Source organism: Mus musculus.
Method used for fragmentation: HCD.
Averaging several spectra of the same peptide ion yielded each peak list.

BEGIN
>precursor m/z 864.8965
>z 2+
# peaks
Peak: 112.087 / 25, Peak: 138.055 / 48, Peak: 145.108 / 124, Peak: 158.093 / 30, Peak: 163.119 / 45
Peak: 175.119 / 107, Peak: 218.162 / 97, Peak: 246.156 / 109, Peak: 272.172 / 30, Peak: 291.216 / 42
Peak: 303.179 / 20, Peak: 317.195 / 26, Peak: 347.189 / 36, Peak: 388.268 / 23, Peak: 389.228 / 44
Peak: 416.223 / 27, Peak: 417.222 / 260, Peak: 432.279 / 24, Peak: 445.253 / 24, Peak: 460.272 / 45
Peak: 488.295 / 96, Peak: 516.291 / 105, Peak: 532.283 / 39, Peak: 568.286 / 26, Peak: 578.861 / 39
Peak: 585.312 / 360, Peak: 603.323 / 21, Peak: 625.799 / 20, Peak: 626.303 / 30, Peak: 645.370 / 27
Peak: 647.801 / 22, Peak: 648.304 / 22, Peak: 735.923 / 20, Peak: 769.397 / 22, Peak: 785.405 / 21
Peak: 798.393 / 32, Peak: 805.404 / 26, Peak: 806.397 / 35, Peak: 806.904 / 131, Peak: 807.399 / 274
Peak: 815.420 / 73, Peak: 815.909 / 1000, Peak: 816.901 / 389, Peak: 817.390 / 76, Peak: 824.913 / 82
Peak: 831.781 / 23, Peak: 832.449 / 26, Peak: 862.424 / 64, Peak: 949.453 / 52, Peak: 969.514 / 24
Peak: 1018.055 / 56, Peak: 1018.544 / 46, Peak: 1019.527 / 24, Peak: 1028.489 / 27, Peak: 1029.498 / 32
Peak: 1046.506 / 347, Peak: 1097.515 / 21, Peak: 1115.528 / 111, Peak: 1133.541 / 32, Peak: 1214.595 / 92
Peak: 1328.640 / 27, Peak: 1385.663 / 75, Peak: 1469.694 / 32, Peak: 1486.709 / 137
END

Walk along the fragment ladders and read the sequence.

The precursor at m/z 864.8965, charge 2+, has a neutral mass of 1727.778 Da.

The y series is read from the C-terminus and starts from water plus a proton (19.018):
y1 175.119: +156.101 = R
y3 317.195: +142.076 = a gap consistent with A + A
y4 445.253: +128.058 = Q
y5 532.283: +87.030 = S
y6 645.370: +113.087 = L/I
y? 805.404: +160.034 = tentatively C + G, order unknown
y? 862.424: +57.020 = G
y? 949.453: +87.029 = S
y? 1046.506: +97.053 = P
Between the last y ion and the whole peptide (MH+): 682.28 = a stretch of undetermined residues

The b series goes from the N-terminus, and its starting value is a proton (1.007):
b1 246.156: +245.149 = T with the terminal +144.10
b2 303.179: +57.023 = G
b3 417.222: +114.043 = N
b4 516.291: +99.069 = V

Joining the ladders at b 516.291 and y 1046.506: 167.00 = S(+79.97)

Putting the steps together: [iTRAQ4plex]-TGNVS[Phospho]PSG[gap 160.034]LSQ[gap 142.076]R. This is not a full sequence. L is written for L/I.

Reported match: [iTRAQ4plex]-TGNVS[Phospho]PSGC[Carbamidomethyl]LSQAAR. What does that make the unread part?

160.034 Da is C[Carbamidomethyl], whose residues add up to 160.031.
142.076 Da is AA, whose residues add up to 142.074.
Peptide mass: 1727.778 Da (calculated).

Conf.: confident, 99%
Assignments: 112.087 (immonium R-NH3), 145.108 (cleaved tag), 158.093 (y(1)-NH3), 175.119 (y(1)), 218.162 (a(1)), 246.156 (b(1)), 303.179 (b(2)), 317.195 (y(3)), 389.228 (a(3)), 417.222 (b(3)), 445.253 (y(4)), 488.295 (a(4)), 516.291 (b(4)), 532.283 (y(5)), 585.312 (b(5)-H3PO4), 645.370 (y(6)), 769.397 (b(7)-H3PO4), 805.404 (y(7)), 815.909 (prec-H3PO4^2), 862.424 (y(8)), 949.453 (y(9)), 1028.489 (y(10)-H2O), 1029.498 (y(10)-H2O+i), 1046.506 (y(10)), 1115.528 (y(11)-H3PO4), 1214.595 (y(12)-H3PO4), 1328.640 (y(13)-H3PO4), 1385.663 (b(13)-H3PO4)